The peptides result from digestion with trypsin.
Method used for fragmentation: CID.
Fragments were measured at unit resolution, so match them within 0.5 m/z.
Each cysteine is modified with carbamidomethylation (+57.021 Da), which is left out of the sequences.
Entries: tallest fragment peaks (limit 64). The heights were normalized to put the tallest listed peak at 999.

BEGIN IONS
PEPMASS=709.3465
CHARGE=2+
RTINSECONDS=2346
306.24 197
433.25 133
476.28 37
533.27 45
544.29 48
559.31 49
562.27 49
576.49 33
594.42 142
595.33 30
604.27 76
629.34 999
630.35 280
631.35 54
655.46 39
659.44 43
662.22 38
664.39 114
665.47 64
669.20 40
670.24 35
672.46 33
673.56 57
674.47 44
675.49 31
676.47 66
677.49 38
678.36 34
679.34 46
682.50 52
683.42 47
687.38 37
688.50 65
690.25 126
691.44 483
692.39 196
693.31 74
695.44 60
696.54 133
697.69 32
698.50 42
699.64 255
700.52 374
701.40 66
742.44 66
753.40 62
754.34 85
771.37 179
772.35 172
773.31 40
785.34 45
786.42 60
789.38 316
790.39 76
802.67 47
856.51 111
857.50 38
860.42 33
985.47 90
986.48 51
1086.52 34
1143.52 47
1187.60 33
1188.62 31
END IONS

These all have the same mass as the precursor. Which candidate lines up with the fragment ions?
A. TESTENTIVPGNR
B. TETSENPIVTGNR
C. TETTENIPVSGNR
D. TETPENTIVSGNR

C

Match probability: 99%
Peaks accounted for: y6 = 629.34, y7 = 742.44, y8 = 856.51, y10 = 1086.52, y11 = 1187.60, y11(2+) = 594.42, b5 = 562.27, b7 = 789.38, y6-H2O(2+) = 306.24, b5-H2O = 544.29, b7-H2O = 771.37, y4 or b4 = 433.25, b9 or y9 = 985.47, precursor-H2O(2+) = 700.52, y6 isotope = 630.35, b7 isotope = 790.39, y8 isotope = 857.50, y11 isotope = 1188.62